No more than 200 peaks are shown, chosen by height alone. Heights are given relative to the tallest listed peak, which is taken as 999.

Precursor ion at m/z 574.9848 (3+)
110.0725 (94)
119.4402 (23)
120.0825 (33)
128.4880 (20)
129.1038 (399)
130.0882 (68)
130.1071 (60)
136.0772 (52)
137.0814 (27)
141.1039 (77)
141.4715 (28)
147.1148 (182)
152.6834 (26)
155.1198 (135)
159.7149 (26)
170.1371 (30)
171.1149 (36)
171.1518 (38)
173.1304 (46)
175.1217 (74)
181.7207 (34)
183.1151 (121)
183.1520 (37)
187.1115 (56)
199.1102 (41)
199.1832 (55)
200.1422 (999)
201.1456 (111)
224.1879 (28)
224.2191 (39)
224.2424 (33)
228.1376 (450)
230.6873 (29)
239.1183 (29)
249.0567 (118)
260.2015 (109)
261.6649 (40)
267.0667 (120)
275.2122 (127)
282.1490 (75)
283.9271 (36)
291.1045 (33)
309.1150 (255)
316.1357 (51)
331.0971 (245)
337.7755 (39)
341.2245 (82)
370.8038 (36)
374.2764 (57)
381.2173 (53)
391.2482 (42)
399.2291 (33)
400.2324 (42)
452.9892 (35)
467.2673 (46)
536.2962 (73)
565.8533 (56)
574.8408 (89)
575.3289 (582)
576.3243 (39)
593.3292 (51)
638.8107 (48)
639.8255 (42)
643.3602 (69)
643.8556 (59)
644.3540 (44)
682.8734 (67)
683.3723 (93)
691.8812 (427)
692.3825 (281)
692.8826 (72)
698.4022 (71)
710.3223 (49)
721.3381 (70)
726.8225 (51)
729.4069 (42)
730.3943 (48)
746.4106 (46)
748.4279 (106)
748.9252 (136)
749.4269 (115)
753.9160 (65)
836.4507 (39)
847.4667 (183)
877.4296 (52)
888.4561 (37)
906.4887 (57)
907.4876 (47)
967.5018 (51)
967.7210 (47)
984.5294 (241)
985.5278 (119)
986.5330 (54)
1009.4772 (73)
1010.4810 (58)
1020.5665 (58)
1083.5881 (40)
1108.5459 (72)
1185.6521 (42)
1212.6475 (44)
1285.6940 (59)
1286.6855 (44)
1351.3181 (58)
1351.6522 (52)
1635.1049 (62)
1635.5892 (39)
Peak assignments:
110.0725 → H immonium
129.1038 → y1-H2O
130.0882 → y1-NH3
130.1071 → y1-H2O 13C
147.1148 → y1
171.1149 → internal PT-CO
199.1102 → internal PT
200.1422 → a2
201.1456 → a2 13C
228.1376 → b2
239.1183 → internal HT
275.2122 → y2
341.2245 → b3
374.2764 → y3
399.2291 → internal PTTV
643.3602 → y11 2+
682.8734 → y12-H2O 2+
683.3723 → y12-NH3 2+
691.8812 → y12 2+
692.3825 → y12 2+ 13C
692.8826 → y12 2+ 13C2
746.4106 → y6
748.4279 → y13 2+
748.9252 → y13 2+ 13C
749.4269 → y13 2+ 13C2
847.4667 → y7
967.5018 → y8-NH3
984.5294 → y8
985.5278 → y8 13C
986.5330 → y8 13C2
1083.5881 → y9
1285.6940 → y11
Candidate peptides:
- NILPTTVHTNEEVKK [confident, 99%]
PTMs: none | Molecular formula: C75H127N21O25 | Theoretical neutral mass: 1721.9312 Da | Bond coverage: 10 of 14 | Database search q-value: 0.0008 | Protein: FK506-binding protein 59 (Fkbp59, Q9VL78) | Organism: Drosophila melanogaster | Precursor neutral mass: 1721.933 Da

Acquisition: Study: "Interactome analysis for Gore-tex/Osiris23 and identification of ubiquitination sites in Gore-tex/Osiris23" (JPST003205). Taxonomy: Drosophila melanogaster. Conditions of this sample: strain: Schneider 2 (S2) cells; material: cultured cells; medium: Sf-900II serum-free medium. For digestion, trypsin was used.